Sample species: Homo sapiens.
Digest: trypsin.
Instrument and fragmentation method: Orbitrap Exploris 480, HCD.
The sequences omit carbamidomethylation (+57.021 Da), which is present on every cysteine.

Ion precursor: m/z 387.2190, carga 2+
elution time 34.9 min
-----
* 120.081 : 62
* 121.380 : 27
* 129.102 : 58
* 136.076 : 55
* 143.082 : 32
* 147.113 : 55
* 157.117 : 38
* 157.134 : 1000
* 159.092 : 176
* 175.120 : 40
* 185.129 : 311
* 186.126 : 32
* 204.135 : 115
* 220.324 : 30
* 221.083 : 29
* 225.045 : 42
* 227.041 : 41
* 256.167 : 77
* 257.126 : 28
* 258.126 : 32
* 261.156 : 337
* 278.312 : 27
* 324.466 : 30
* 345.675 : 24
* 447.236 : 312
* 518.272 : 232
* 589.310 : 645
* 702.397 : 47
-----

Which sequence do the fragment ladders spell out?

Given a precursor m/z of 387.2190 and a charge of 2+, the neutral mass equals 772.423 Da.

y ions, from the C-terminus, starting at water plus a proton (19.018):
y1 147.113: +128.095 = K
y2 204.135: +57.022 = G
y3 261.156: +57.021 = G
y4 447.236: +186.080 = W
y5 518.272: +71.036 = A
y6 589.310: +71.038 = A
y7 702.397: +113.087 = L/I
How far from the last y ion to MH+? 71.03 = A

b ions read from the N-terminal end; the starting point is a proton (1.007):
b2 185.129: +184.122 = a gap that may be A + L/I (this step gives no order)
b3 256.167: +71.038 = A

The matching peptide is ALAAWGGK; 772.423 Da is its calculated mass. Note that the steps do not separate L from I.

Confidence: confident, 99%
Fragment matches: y1-18 = 129.102, int AA = 143.082, y1 = 147.113, a2 = 157.134, W immonium = 159.092, b2 = 185.129, y2-18 = 186.126, y2 = 204.135, b3 = 256.167, int AW = 258.126, y3 = 261.156, y4 = 447.236, y5 = 518.272, y6 = 589.310, y7 = 702.397